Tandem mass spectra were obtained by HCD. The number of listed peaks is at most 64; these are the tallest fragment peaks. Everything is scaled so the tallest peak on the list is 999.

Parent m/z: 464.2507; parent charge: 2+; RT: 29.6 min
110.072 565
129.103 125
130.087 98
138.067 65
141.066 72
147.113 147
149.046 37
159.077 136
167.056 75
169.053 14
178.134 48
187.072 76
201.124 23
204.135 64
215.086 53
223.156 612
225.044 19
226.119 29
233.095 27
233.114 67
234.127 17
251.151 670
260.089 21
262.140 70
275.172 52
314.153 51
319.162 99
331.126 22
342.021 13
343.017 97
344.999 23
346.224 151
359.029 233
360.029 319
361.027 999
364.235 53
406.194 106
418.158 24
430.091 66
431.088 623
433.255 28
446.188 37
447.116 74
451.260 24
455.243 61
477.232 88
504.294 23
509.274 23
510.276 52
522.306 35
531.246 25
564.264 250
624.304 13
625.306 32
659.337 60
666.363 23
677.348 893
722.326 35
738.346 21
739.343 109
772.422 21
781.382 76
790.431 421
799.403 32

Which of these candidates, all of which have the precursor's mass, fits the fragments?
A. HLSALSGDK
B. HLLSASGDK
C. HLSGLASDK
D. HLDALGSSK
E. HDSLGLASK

B
How many b and y ions does each candidate match? 10 for A, 13 for B, 7 for C, 5 for D and 3 for E.

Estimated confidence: 0.99
Peak annotations: imm(H) (110.07), y1-H2O (129.10), y1-NH3 (130.09), int. SA-H2O (141.07), y1 (147.11), int. SA (159.08), int. LS (201.12), a2 (223.16), b2 (251.15), int. SGD (260.09), y2 (262.14), y3 (319.16), int. ASGD (331.13), b3-H2O (346.22), b3 (364.24), y4 (406.19), b4-H2O (433.26), prec-H2O²⁺ (455.24), y5 (477.23), b5-H2O (504.29), b5 (522.31), y6 (564.26), y7-H2O (659.34), b7 (666.36), y7 (677.35), y8-H2O (772.42), b8 (781.38), y8 (790.43)